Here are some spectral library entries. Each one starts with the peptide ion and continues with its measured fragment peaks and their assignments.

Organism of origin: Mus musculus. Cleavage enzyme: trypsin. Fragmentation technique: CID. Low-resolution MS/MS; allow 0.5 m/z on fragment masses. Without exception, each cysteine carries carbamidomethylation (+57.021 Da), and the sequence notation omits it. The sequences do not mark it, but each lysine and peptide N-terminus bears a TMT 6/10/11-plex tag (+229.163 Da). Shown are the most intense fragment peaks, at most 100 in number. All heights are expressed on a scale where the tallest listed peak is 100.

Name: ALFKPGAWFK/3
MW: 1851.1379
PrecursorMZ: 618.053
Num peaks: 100
230.1 12
301.2 4 b1
316.2 3
376.2 14 y1
377.1 8
414.2 6 b2
445.8 9
459.8 47 b4++
461.8 5
466.1 4
479.2 3
490.2 9
505.1 4
505.9 3
509.9 3
521.5 5
523.2 14 y2
533.2 4
535.1 4
536.7 7
538.6 4
546.5 4
553.0 3
558.3 5
559.4 7
561.3 4 b3
564.5 3
565.6 7
572.4 19 b7++
573.6 7
575.0 5
577.6 4
578.8 9
581.0 13
582.9 9
587.1 8
588.3 5
590.1 11
591.7 15
592.9 4
595.9 9
596.8 16
597.6 5
598.8 3
600.2 15
601.7 30
603.4 15
604.2 13
605.6 6
606.3 12
607.0 5
607.9 5
608.9 33
609.8 8
610.7 15
611.8 28
629.3 3
630.1 3
638.2 7
646.1 9 y7++
649.8 7
651.4 6
665.5 16 b8++
678.7 7
680.4 3
688.2 4
689.0 6
704.9 6
709.3 6 y3
710.3 4 y3 iso1
719.8 16 y8++
724.5 4
728.5 4
729.6 3
733.4 5
739.0 21 b9++
740.4 6
747.6 5
748.3 3
760.5 4
761.4 3
766.4 5
769.2 3
771.5 3
776.5 22 y9++
779.2 5
782.4 4
793.1 5
795.6 7
811.9 19
818.3 5
839.0 4
840.0 3
847.9 100
849.3 72
887.4 4
892.2 4
929.6 5
934.3 25 y6
935.4 4 y6 iso1
Match confidence: 0.99

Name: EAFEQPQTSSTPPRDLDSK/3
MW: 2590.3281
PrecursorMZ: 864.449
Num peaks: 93
359.3 4
402.3 1
430.2 4 b2
431.2 1 b2 iso1
463.3 39 y2
464.4 6 y2 iso1
522.0 1
549.2 2
570.2 3
577.2 4 b3
578.3 4 y3
579.1 5
620.9 1
630.1 1
673.1 2
690.3 1
691.3 7 y4
692.4 3 y4 iso1
694.2 1
706.3 11 b4
707.3 4 b4 iso1
716.5 2 y11++
723.1 2
767.1 2
791.6 1
800.4 2
806.4 3
807.4 2
815.4 3 b13++
816.2 1
821.5 1
830.8 1
834.3 16 b5
835.6 8
839.0 1
843.7 7
844.5 2
847.0 4
848.3 3
849.3 2
850.2 19
851.4 1
852.8 4
854.9 7
856.0 2
858.8 19 prec-H2O+++
879.8 17 y14++
880.9 1
894.2 2
902.4 1
926.1 1
935.3 10
943.7 9 y15++
951.3 18 b15++
998.9 1
999.7 2
1007.7 4 b16++
1008.5 5
1016.6 3
1025.2 1
1042.9 2
1043.7 2
1056.3 1
1057.0 5
1059.4 2
1061.0 1
1065.5 100 b17++
1067.3 2
1068.3 1
1082.0 8 y17++
1096.6 1
1109.3 1
1117.4 13 y18++
1118.0 5
1118.6 1
1139.6 2 y8-NH3
1157.5 3
1160.5 1
1182.0 5
1197.0 1
1200.8 1
1209.4 5
1210.5 5
1216.9 3
1217.8 22
1219.0 28
1220.7 1
1295.6 1
1296.6 1
1418.5 2
1423.5 1
1435.5 2 b11
1436.4 2 b11 iso1
Match confidence: 0.99

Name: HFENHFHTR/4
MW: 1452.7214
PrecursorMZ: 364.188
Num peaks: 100
152.1 3
170.1 13
175.1 5 y1
184.2 11 b1++
197.1 11
198.2 9
207.3 14 y3++
230.3 24
248.3 4
249.2 7
257.2 5
257.9 4
260.6 4
271.7 12
276.2 18 y2
277.2 6
280.8 38 y4++
285.2 3
286.6 4
289.6 12
291.4 3
294.4 51
299.0 7
300.6 4
308.7 21
314.1 3
317.8 14
322.0 20
323.8 3
326.4 5
329.4 12
331.3 3
333.3 6
335.7 8
337.9 43
339.3 13 a1
342.5 5
343.6 8
344.5 5
345.2 8
346.2 19
348.0 8
349.5 36 y5++
351.3 8
353.1 6
355.5 47
357.3 22
358.2 38
359.8 80 prec-H2O++++
367.2 29 b1
368.1 4 b1 iso1
370.3 5
376.3 32
377.2 4
379.1 6
382.0 5
382.9 6
384.3 13
388.5 3
390.4 5
393.5 7
395.2 4
397.7 13
402.8 5
406.2 26 y6++
407.0 5
413.2 41 y3
414.1 5 y3 iso1
425.3 12
427.3 8
431.1 6
433.1 5
433.8 43
438.3 10
439.3 14
441.0 4
445.1 3
447.5 100 b5++
450.0 6
453.0 11
458.1 7
459.7 8
461.9 24
467.0 28
467.8 22
468.6 38
470.8 23 y7++
475.2 17
476.2 3
482.0 4
498.5 5
502.6 6
507.3 4
521.2 6
535.5 9
544.3 22 y8++
560.2 7
573.3 11
599.2 10
757.3 7 b4
Match confidence: 0.99

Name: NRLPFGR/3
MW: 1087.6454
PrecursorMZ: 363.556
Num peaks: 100
112.0 2
115.1 1
158.0 2
175.1 5
197.1 9
217.2 1
220.6 4
221.3 5
230.1 7
232.1 4
233.6 2
236.7 13
238.6 16 y4++
242.0 4
244.1 2
245.0 2
248.2 2
250.7 57 b2++
251.3 2
257.1 2
263.0 5
263.6 6
277.3 2
284.7 3
286.2 1
290.1 1
293.1 10
295.3 2
298.7 3
301.3 2
307.2 13 b3++
313.4 1
322.2 2
326.2 3
327.7 2
334.5 2
335.1 2
337.3 5
338.1 2
340.6 2
341.5 1
342.3 2
343.0 2
343.9 19 b1
345.1 2
345.9 4
347.0 2
348.5 8
349.5 10
351.4 2
352.2 2
353.3 2
354.5 6
355.7 4
357.7 41 prec-H2O+++
359.0 1
359.8 3
361.2 2
373.2 2
376.2 8
379.0 10 y3
380.1 2 y3 iso1
382.2 3
392.1 5
403.7 1
415.3 9
416.4 6
421.9 3
429.2 13 b5++
430.4 3
434.4 4
436.5 2
437.8 5
440.9 4
443.6 4
446.7 20
457.0 3
457.8 39 b6++
459.1 5
464.1 7
466.6 100
468.5 1
473.1 2
476.1 65 y4
477.1 8 y4 iso1
480.3 2
481.2 2
482.0 3
483.1 28 b2-NH3
484.0 4 b2-NH3 iso1
496.6 3
502.2 2
514.8 6
536.3 8
568.2 1
589.1 17 y5
590.1 2 y5 iso1
596.1 9 b3-NH3
597.1 1 b3-NH3 iso1
601.2 2
Match confidence: 0.99

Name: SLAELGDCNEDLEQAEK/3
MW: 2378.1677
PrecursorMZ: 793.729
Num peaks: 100
352.6 2
376.3 21 y1
377.3 2 y1 iso1
417.4 2
457.9 2
487.1 5
501.3 6 b3
505.3 42 y2
506.3 5 y2 iso1
531.2 2
558.2 3
576.3 29 y3
577.4 4 y3 iso1
630.2 15 b4
638.3 2
659.8 15 b10++
672.2 2
674.7 2
686.2 4
688.5 2
690.9 2
697.8 2
700.8 2
704.3 16 y4
705.2 4 y4 iso1
708.2 2
709.1 2
717.4 11 b11++
723.9 2
736.6 3
741.3 2
742.3 2
743.4 13 b5
744.4 3 b5 iso1
749.2 3
752.0 3
754.1 2
755.9 5
757.4 2
758.1 5
758.8 6
760.5 5
761.4 4
763.8 2
764.7 4
765.8 3
766.8 3
767.8 4
769.2 3
771.6 2
772.6 29
773.9 23 b12++
775.2 5
776.0 7
777.4 4
778.8 3
780.4 2
781.9 7
782.8 5
783.5 2
784.6 11
786.4 2
800.5 4 b6
804.2 3
818.7 2
821.6 3
829.5 5
833.6 14 y5
838.2 14 b13++
838.9 11
846.8 3
861.9 2
866.8 2
875.6 2
877.5 2
885.5 3
890.9 4
893.2 4
894.1 2
900.0 3
902.2 7
902.9 4
915.4 5 b7
920.7 2
929.0 3
933.2 3
938.1 100 b15++
946.3 2
994.2 2
1002.2 14 b16++
1002.9 9
1061.3 6
1075.3 2 b8
1174.3 3
1175.4 3
1318.5 4 b10
1433.6 2 b11
1546.6 3 b12
1547.6 2 b12 iso1
1675.7 6 b13
Match confidence: 0.99

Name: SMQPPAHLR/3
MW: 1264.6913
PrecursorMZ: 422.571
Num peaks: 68
158.1 1
175.1 5 y1
210.9 1
230.2 1
248.2 1
271.1 1
288.5 5
297.3 2
316.8 3
328.6 1
330.1 5
330.8 2
331.4 1
337.2 2
345.8 30 y6++
372.6 1
376.1 1
377.3 1
387.2 100
392.1 1
396.2 5
401.3 12 y7-NH3++
404.4 1
405.1 4
406.3 4
408.2 2
413.5 3
414.2 3
414.8 1
416.7 21 prec-H2O+++
417.9 3
425.3 1
444.3 1
445.4 2
448.2 6 b2
465.2 4
466.2 1
480.9 2
481.8 1
489.7 3 b7++
491.1 2
492.2 3
493.2 2
495.2 1
496.2 2 y4
514.3 1
522.1 1
545.6 2
546.7 2
548.2 1
554.0 3
555.1 3
557.1 3
558.2 3 b3-H2O
576.1 23 b3
577.3 3 b3 iso1
593.3 12 y5
594.2 2 y5 iso1
605.3 1
606.2 1
660.3 2
670.2 3
671.4 5
687.2 1
688.1 2
689.1 1
690.2 10 y6
691.2 3 y6 iso1
Match confidence: 0.99